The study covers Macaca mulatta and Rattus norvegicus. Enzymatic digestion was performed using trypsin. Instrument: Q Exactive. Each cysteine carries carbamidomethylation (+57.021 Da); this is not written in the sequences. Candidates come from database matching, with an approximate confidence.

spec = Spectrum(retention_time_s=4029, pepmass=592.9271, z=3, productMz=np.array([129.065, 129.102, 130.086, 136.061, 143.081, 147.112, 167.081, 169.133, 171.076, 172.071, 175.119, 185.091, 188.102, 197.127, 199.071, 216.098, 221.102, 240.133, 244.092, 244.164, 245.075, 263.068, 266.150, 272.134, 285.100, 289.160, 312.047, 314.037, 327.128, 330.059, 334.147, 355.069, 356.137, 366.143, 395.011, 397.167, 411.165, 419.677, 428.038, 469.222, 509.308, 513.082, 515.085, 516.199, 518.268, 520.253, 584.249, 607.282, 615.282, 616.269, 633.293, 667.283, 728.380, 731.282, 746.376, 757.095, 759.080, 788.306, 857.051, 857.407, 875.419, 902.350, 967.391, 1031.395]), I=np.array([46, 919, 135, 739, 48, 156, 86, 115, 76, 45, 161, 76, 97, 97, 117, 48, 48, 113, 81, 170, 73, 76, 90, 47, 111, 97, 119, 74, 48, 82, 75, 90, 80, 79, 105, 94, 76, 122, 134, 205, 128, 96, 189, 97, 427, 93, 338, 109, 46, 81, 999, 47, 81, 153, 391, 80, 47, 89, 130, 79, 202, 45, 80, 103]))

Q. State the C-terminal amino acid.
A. It is arginine (R).

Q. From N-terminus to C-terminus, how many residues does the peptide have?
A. A total of 15 residues.

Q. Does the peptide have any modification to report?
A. Yes. Present: oxidation on M2 and oxidation on M6.

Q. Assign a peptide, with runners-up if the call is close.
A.
* HM[Oxidation]ALDM[Oxidation]GNEIDTQNR: very high, 99%

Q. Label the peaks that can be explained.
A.
  172.071 GN internal
  175.119 y1+
  216.098 NE-CO internal
  221.102 b2-CH4SO+
  244.092 NE internal
  263.068 DM[Oxidation] internal
  272.134 y2-NH3+
  285.100 b2+
  289.160 y2+
  356.137 b3+
  366.143 b6++
  469.222 b4+
  516.199 b9++
  518.268 y4+
  520.253 b5-CH4SO+
  584.249 b5+
  615.282 y5-H2O+
  616.269 y5-NH3+
  633.293 y5+
  667.283 b6-CH4SO+
  731.282 b6+
  746.376 y6+
  788.306 b7+
  857.407 y7-H2O+
  875.419 y7+
  902.350 b8+
  967.391 b9-CH4SO+
  1031.395 b9+

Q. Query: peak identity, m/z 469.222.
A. The signal at m/z 469.222 corresponds to b4+, namely the first 4 residues (HMAL), charge 1+.

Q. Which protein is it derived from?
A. Synaptosomal-associated protein 25 (SNAP25, P60877, Macaca mulatta), residues 162 to 176 (other genes whose proteins hold it: 1).